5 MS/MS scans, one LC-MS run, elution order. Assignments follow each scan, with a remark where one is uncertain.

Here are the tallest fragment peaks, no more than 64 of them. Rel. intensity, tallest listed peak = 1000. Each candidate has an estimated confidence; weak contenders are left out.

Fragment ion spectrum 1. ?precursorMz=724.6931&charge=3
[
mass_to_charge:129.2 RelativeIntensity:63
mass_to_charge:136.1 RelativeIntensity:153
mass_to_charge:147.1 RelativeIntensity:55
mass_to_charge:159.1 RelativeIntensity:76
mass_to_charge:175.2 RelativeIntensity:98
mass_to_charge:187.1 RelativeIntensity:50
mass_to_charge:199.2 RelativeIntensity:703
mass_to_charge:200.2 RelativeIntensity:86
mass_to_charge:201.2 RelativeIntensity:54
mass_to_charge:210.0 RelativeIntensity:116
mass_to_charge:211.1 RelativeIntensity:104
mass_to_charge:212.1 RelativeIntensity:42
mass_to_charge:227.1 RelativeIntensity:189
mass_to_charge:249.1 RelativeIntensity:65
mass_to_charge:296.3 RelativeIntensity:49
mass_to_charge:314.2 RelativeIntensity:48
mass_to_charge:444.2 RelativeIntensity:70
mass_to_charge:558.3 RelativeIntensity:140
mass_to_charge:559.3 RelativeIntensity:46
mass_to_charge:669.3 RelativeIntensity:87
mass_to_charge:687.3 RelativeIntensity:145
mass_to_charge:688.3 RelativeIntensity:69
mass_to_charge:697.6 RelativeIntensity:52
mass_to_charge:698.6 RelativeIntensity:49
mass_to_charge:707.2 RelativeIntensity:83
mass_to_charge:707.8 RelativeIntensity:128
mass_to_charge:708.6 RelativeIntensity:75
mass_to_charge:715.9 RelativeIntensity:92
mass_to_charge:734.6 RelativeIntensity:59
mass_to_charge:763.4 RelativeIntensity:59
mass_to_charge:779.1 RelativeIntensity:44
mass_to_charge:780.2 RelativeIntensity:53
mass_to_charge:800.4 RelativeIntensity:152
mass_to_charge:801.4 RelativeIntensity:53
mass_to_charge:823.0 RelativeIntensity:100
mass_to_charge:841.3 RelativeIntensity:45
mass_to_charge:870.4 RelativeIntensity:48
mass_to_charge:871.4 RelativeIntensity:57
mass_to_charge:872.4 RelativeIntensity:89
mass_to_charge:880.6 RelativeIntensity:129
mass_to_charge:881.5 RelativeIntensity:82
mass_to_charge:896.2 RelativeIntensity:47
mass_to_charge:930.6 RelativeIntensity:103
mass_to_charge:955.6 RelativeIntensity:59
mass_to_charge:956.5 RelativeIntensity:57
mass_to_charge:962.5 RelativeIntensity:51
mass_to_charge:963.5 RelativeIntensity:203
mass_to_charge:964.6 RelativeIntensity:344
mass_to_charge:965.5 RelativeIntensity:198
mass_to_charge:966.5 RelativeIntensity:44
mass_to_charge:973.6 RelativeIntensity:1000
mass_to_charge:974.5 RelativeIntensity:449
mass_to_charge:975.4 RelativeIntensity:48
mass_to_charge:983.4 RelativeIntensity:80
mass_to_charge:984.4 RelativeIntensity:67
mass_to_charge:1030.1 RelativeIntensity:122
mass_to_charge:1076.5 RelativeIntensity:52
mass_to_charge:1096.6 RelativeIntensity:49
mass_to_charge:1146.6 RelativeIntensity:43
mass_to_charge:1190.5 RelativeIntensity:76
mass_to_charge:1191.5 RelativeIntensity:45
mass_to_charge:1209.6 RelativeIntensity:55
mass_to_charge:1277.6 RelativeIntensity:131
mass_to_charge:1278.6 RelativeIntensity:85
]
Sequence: LISVDTEHSNIYLQ[+0.9840]NGPDR
Match confidence: 0.55
Lower-ranked matches: LISVDTEHSNIYLQN[+0.9840]GPDR, 0.45
Fragment assignments for the first candidate: 973.6 y(17)++, 199.2 a(2), 964.6 y(17)-H2O++ or b(9)-H2O, 963.5 y(8), 227.1 b(2), 136.1 Y immonium, 800.4 y(7), 687.3 y(6), 558.3 y(5), 1277.6 y(11), 880.6 y(15)++, 707.8 y(12)++, 1030.1 y(18)++, 823.0 y(14)++, 175.2 y(1), 669.3 y(6)-H2O, 1278.6 y(11) M+1, 1190.5 y(10), 444.2 y(4), 688.3 y(6) M+1, 763.4 y(13)-H2O++, 871.4 y(15)-H2O++, 1209.6 b(11), 801.4 y(7) M+1, 1076.5 y(9), 296.3 b(3)-H2O, 1096.6 b(10), 314.2 b(3), 559.3 y(5) M+1, 1191.5 y(10) M+1

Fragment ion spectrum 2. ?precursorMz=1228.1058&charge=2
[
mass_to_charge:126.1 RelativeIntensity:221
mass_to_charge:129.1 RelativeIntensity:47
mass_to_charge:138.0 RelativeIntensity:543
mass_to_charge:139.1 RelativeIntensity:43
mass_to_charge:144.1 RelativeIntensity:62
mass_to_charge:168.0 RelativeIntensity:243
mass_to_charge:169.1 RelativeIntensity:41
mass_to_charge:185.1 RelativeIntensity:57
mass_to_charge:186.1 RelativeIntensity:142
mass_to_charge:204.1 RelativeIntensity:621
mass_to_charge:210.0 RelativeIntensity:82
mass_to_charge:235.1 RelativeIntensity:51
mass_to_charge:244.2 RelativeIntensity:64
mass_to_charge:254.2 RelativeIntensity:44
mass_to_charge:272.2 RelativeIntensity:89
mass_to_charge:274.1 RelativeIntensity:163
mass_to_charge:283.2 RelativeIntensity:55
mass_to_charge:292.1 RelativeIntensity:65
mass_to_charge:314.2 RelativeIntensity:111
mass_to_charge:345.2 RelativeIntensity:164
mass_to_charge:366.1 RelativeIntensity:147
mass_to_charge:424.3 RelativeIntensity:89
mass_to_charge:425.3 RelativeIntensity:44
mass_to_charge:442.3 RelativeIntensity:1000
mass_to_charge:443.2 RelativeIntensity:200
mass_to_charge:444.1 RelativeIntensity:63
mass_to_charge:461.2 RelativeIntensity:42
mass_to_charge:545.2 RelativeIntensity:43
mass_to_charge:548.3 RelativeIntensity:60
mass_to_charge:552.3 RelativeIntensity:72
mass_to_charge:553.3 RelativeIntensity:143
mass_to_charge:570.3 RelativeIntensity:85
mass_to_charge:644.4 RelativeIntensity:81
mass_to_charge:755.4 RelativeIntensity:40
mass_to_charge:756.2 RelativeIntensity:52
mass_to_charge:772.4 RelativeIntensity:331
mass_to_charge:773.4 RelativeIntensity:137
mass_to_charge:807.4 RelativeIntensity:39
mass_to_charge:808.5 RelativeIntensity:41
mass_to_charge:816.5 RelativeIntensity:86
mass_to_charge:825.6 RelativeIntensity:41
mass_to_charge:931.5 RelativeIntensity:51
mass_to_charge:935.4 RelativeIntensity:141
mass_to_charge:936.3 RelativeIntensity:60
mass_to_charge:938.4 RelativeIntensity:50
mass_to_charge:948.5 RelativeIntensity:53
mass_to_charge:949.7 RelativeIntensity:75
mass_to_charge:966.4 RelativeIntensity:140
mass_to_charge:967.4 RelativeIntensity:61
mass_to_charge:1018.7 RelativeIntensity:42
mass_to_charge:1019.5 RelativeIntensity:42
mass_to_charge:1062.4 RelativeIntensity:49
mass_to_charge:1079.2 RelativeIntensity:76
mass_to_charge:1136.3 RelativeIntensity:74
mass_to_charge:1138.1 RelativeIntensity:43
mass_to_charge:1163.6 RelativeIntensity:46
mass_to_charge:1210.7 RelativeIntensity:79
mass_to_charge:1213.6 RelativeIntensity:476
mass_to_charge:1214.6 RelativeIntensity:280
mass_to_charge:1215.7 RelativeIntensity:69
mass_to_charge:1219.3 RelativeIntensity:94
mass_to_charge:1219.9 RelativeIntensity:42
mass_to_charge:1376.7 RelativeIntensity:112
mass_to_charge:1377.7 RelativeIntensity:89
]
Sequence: IASFSQNCDIYPGKDFVQPPTK
Match confidence: 0.99
Lower-ranked matches: -
Elemental formula: C111H167N27O34S
Fragment assignments: 442.3 y(4), 1213.6 y(11), 1214.6 y(11) M+1, 443.2 y(4) M+1, 345.2 y(3), 553.3 y(5)-NH3, 966.4 b(9), 1376.7 y(12), 1219.3 prec-H2O++, 272.2 b(3), 424.3 y(4)-H2O, 1377.7 y(12) M+1, 816.5 y(7), 570.3 y(5), 552.3 y(5)-H2O, 244.2 a(3), 967.4 b(9) M+1, 185.1 b(2), 948.5 b(9)-H2O, 931.5 y(8), 938.4 a(9), 1062.4 b(10)-NH3, 129.1 y(1)-H2O, 254.2 b(3)-H2O

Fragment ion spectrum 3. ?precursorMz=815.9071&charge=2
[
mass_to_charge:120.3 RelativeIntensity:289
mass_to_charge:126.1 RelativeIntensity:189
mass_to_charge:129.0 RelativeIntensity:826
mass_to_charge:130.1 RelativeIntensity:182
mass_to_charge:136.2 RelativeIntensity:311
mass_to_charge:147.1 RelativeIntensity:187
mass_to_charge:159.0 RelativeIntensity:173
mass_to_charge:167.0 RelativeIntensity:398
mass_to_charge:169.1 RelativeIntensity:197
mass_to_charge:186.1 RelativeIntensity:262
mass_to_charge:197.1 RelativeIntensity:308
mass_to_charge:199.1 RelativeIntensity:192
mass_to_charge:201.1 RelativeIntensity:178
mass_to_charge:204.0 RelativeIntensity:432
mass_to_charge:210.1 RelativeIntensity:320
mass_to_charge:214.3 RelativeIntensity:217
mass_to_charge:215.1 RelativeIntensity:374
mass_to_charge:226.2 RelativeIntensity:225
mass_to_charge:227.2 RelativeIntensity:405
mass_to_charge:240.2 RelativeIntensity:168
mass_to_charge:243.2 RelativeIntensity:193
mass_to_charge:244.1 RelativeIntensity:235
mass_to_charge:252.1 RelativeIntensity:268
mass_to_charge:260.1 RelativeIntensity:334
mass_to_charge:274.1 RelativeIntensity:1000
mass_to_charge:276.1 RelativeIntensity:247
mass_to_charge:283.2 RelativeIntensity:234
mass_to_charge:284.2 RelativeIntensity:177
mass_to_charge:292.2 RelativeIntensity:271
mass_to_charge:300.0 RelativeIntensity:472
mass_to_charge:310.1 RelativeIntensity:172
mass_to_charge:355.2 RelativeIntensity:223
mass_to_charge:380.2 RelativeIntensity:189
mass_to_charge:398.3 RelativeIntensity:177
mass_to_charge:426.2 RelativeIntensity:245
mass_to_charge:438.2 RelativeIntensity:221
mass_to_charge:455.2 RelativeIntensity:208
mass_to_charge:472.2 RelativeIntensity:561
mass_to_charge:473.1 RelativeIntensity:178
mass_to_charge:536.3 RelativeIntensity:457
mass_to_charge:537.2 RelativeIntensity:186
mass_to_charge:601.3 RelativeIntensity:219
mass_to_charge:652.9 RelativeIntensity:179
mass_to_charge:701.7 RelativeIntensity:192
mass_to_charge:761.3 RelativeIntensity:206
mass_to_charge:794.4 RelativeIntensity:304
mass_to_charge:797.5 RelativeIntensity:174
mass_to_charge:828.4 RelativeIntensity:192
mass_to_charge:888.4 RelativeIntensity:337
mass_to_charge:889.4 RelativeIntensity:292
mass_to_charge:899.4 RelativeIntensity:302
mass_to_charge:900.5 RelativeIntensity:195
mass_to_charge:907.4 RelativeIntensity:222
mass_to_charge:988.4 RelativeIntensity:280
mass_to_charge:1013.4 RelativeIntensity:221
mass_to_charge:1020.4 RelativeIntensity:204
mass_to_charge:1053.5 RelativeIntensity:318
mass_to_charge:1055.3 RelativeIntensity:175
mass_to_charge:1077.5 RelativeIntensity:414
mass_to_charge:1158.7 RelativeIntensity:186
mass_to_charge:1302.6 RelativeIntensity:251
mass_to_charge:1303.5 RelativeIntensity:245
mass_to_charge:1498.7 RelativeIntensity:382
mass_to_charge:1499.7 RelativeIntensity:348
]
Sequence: GDGPVQGIINFEQKE
Match confidence: 0.90
Lower-ranked matches: -
Elemental formula: C71H111N19O25
Cleavage: one end was not made by the enzyme
Fragment assignments: 536.3 b(6)-H2O, 1077.5 y(9), 794.4 y(6), 120.3 F immonium, 276.1 y(2), 426.2 b(5), 907.4 y(7), 1020.4 y(8), 701.7 y(12)++, 652.9 y(11)++, 398.3 a(5)

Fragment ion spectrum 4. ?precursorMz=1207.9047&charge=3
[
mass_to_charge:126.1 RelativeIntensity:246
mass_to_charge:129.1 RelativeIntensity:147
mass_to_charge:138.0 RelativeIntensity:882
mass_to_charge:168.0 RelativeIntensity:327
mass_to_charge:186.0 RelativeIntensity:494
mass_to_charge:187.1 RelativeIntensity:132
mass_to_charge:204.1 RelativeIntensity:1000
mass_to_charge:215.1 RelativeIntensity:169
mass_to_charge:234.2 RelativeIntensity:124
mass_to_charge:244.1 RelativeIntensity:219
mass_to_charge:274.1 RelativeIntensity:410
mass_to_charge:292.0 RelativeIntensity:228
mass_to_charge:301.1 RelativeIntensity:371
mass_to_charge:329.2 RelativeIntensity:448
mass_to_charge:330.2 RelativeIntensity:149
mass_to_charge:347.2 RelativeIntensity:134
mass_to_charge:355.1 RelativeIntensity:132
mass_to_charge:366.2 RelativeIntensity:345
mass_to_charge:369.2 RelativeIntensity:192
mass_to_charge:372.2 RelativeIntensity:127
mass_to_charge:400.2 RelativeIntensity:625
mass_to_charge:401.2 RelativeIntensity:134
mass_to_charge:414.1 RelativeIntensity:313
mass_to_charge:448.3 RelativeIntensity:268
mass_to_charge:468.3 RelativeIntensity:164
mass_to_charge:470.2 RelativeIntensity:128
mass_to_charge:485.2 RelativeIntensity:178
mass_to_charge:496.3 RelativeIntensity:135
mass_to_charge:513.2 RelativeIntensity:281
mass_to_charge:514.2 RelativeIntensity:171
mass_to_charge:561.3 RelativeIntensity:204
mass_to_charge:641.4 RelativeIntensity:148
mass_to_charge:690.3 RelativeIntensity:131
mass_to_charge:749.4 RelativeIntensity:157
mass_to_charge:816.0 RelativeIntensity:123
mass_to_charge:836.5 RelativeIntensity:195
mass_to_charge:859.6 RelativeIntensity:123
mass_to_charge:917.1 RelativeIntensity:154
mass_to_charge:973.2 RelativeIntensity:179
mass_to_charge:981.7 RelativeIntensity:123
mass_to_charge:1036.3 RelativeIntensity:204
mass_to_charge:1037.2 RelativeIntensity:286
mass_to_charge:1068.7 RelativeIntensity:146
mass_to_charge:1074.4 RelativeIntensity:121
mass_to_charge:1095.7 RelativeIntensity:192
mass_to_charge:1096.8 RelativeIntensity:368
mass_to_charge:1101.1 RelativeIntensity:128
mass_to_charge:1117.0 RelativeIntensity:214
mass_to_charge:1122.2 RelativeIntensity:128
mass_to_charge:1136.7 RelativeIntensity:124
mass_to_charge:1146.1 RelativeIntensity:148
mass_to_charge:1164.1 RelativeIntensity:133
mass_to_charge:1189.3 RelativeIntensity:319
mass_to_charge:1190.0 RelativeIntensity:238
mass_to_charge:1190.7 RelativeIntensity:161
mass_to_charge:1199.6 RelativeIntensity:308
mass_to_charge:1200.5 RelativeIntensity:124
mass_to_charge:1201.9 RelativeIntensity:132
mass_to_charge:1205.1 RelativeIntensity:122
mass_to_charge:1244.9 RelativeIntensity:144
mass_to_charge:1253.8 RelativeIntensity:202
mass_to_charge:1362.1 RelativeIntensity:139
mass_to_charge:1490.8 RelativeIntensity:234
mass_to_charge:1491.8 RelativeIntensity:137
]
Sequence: VDNALQSGNSQESVTEQ[+0.9840]DSKDSTYSLSSTLTLSK isolated at M+1
Match confidence: 0.90
Lower-ranked matches: -
Elemental formula: C148H242N40O65
Fragment assignments: 400.2 b(4), 329.2 b(3), 301.1 a(3), 1096.8 y(20)++, 1189.3 y(22)++, 1199.6 y(11), 1037.2 y(19)-H2O++ or y(29)+++, 513.2 b(5), 448.3 y(4), 1490.8 y(28)++, 561.3 y(5), 836.5 y(8), 485.2 a(5), 215.1 b(2), 749.4 y(7), 917.1 y(17)++, 1146.1 y(21)++, 641.4 b(6), 129.1 y(1)-H2O, 1362.1 y(25)++, 496.3 b(5)-NH3, 347.2 y(3), 401.2 b(4) M+1, 1201.9 prec-H2O+++, 372.2 a(4), 234.2 y(2), 1200.5 y(11) M+1, 859.6 y(16)++, 816.0 y(15)++, 981.7 y(18)++

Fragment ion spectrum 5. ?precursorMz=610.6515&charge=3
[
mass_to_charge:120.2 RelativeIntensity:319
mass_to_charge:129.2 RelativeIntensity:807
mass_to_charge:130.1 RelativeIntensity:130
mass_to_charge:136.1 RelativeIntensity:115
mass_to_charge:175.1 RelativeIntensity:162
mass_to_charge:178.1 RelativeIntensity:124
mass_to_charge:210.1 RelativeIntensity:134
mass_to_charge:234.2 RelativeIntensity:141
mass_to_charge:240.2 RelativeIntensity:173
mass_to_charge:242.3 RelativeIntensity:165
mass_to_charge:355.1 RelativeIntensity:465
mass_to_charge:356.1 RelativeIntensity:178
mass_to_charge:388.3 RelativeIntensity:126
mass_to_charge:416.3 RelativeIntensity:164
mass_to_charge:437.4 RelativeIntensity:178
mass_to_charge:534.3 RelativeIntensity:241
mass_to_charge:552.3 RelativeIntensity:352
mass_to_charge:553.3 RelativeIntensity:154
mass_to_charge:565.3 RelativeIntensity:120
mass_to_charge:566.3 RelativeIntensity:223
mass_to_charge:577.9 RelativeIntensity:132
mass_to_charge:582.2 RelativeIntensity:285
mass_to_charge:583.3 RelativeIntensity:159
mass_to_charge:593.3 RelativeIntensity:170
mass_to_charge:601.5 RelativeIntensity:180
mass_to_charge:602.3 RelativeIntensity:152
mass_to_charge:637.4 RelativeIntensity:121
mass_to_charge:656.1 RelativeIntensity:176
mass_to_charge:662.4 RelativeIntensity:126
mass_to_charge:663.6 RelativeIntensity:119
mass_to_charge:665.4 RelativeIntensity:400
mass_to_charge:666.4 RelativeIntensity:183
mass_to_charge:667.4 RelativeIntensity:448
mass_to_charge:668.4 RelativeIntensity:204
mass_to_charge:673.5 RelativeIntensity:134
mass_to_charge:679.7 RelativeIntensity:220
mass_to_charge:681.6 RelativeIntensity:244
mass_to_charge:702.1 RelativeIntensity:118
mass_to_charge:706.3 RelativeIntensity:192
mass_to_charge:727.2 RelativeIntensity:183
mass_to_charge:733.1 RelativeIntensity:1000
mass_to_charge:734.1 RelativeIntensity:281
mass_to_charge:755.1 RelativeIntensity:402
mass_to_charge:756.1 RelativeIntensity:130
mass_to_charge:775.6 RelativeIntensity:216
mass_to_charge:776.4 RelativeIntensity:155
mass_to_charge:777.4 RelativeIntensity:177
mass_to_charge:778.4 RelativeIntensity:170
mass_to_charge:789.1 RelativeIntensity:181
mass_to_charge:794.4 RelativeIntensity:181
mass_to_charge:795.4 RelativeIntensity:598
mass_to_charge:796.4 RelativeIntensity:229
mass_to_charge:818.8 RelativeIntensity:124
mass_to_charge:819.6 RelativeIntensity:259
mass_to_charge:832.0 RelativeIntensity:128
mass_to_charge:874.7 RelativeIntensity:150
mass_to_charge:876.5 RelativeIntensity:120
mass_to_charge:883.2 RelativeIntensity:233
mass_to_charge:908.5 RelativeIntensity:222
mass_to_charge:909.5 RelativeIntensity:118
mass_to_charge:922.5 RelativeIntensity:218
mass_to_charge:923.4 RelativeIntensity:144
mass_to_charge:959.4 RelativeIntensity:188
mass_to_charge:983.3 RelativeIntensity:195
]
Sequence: HLDSVLQ[+0.9840]QLQTEVYR
Match confidence: 0.85
Lower-ranked matches: HLDSVLQQ[+0.9840]LQTEVYR, 0.10
Elemental formula: C80H128N22O27
Fragment assignments for the first candidate: 733.1 y(12)++, 795.4 y(6), 667.4 y(5), 665.4 b(6), 552.3 b(5), 819.6 b(14)-H2O++, 534.3 b(5)-H2O, 796.4 y(6) M+1, 566.3 y(4), 908.5 y(7), 922.5 b(8), 668.4 y(5) M+1, 666.4 b(6) M+1, 794.4 b(7), 437.4 y(3), 777.4 y(6)-H2O or b(7)-NH3, 175.1 y(1), 553.3 b(5) M+1, 923.4 b(8) M+1, 909.5 y(7) M+1, 136.1 Y immonium

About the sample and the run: Sample origin: Homo sapiens. The study asks whether pregnancy-related proteins in cerebrospinal fluid are associated with preeclampsia. CSF collected at spinal anesthesia from preeclamptic women, normotensive pregnant women and non-pregnant women was compared by label-free proteomics. Conditions of this sample: material: cerebrospinal fluid. The peptides result from digestion with trypsin. Fragmentation was carried out by HCD, with Orbitrap Fusion Lumos as the instrument. Fragment tolerance: 0.5 m/z.